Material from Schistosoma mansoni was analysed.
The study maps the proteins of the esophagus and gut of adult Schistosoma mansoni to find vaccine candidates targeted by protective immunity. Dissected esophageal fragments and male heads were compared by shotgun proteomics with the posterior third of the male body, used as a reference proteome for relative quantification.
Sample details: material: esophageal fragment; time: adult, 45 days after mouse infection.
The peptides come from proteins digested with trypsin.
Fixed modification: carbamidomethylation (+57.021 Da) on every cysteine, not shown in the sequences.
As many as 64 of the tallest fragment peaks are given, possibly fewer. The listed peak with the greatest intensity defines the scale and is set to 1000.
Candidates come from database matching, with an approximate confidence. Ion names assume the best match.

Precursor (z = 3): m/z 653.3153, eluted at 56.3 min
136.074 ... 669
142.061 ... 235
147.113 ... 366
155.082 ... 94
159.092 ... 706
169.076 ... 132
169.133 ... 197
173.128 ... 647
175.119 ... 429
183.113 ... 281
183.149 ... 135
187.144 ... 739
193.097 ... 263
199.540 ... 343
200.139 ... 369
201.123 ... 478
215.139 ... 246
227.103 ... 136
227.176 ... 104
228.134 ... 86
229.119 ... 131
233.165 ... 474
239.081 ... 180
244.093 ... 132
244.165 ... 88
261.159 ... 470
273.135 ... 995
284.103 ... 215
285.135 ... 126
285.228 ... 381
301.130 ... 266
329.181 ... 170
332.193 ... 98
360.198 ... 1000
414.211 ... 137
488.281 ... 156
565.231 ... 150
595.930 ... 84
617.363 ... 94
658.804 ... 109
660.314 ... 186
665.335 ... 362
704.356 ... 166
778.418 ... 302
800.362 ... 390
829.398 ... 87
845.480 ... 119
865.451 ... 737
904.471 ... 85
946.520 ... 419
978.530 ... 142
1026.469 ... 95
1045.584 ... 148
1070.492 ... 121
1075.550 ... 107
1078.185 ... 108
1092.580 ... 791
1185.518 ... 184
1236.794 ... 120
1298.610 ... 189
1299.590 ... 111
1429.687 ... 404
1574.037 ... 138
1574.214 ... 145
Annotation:
175.119  y1 +R
360.198  y4 +GGA
800.362  y8
658.804  y12²⁺
1429.687  y13 +L
829.398  y15²⁺ +ID
301.130  b2 +NW
414.211  b3 +I
1026.469  y10-NH3
1298.610  y12-H2O
1299.590  y12-NH3
284.103  b2-NH3
273.135  a2
159.092  imm. W
Proposed sequence: NWIDLSWSRPNNDGGAR
Chance of being right: 90%
Modifications: none; Elemental formula: C84H124N28O27; Mass error: +2.6 ppm; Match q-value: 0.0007; Residues whose order the peaks leave open: N1-W2, S6-R9, P10-D13, G14-A16